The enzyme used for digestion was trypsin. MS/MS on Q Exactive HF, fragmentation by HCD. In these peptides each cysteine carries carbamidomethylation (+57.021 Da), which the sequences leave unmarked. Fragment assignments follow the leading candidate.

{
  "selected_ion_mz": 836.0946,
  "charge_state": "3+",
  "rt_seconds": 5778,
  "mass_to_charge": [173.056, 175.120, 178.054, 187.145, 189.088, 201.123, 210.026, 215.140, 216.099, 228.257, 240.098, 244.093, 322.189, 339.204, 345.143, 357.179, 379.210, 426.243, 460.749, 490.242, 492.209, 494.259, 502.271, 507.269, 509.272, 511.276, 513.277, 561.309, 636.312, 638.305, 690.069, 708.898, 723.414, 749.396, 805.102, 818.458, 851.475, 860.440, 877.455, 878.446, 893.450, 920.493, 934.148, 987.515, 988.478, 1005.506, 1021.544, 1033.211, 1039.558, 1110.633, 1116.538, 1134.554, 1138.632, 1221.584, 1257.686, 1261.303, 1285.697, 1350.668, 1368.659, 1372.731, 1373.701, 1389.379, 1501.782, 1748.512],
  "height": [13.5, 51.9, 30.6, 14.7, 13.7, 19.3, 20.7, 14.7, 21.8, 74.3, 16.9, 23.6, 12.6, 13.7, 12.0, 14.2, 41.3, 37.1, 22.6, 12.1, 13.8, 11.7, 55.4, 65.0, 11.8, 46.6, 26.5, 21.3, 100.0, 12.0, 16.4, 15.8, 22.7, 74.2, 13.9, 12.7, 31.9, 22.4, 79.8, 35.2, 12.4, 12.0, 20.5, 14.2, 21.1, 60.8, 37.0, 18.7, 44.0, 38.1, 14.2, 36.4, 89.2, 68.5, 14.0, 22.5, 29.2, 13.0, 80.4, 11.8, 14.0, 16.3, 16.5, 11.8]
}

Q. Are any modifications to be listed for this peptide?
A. Modified: yes (deamidation on N1).

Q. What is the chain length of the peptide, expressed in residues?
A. Its length is 22 residues.

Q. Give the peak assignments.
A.
- 173.056: b2
- 175.120: y1
- 189.088: ST internal
- 201.123: TV internal
- 216.099: a3
- 244.093: b3
- 322.189: y2
- 339.204: PLQ internal
- 345.143: SEQ internal
- 357.179: b4
- 379.210: y3
- 426.243: b8^2+
- 460.749: b9-H2O^2+
- 490.242: y4-NH3
- 492.209: FSEQ internal
- 494.259: y8-H2O^2+
- 507.269: y4
- 511.276: b10-H2O^2+
- 513.277: b5
- 561.309: b11-NH3^2+
- 636.312: y5
- 723.414: b7
- 749.396: y6
- 851.475: b8
- 860.440: y7-NH3
- 877.455: y7
- 920.493: b9-H2O
- 987.515: y8-H2O
- 988.478: y8-NH3
- 1005.506: y8
- 1021.544: b10-H2O
- 1039.558: b10
- 1110.633: a11
- 1116.538: y9-H2O
- 1134.554: y9
- 1138.632: b11
- 1221.584: y10
- 1285.697: b12
- 1350.668: y11-H2O
- 1368.659: y11
- 1372.731: b13
- 1501.782: b14

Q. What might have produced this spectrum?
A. {"N[Deamidated]GAIRPLQSTVFSEQQLEQGFR": 0.95}

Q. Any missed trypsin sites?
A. No.

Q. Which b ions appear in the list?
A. b2, b3, b4, b5, b7, b8, b10, b11, b12, b13 and b14.